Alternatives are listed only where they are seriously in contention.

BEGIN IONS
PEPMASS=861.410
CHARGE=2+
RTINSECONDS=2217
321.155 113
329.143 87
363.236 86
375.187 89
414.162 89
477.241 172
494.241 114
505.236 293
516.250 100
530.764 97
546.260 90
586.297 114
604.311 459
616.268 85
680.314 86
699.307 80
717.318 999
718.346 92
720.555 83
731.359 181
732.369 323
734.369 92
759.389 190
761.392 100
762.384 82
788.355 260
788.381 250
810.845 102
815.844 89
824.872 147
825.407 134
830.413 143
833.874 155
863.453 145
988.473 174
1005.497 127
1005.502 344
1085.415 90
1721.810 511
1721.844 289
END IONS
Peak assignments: y(4) = 375.187 | y(7) = 717.318 | y(8) = 788.355 | b(6) = 505.236 | b(7) = 604.311 | b(8) = 732.369 | b(11) = 1005.502 | y(7)-H2O = 699.307 | b(7)-H2O = 586.297 | b(11)-NH3 = 988.473 | a(6) = 477.241 | parent = 1721.810
Top candidate: GGAGYVVQTTAPMNIGGE [90%]
Share of listed intensity explained: 53%
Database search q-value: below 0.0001
Protein's organism: Caulobacter vibrioides
Peptide ends: one end was not made by the enzyme
Residues the ladder does not order: G1-V6, P12-N14, I15-E18

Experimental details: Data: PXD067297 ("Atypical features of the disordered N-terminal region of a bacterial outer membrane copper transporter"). The sample was prepared from Caulobacter vibrioides NA1000. Conditions of this sample: strain: NA1000; medium: PYE. Digestion of the proteins employed trypsin. For these measurements the instrument was timsTOF Pro.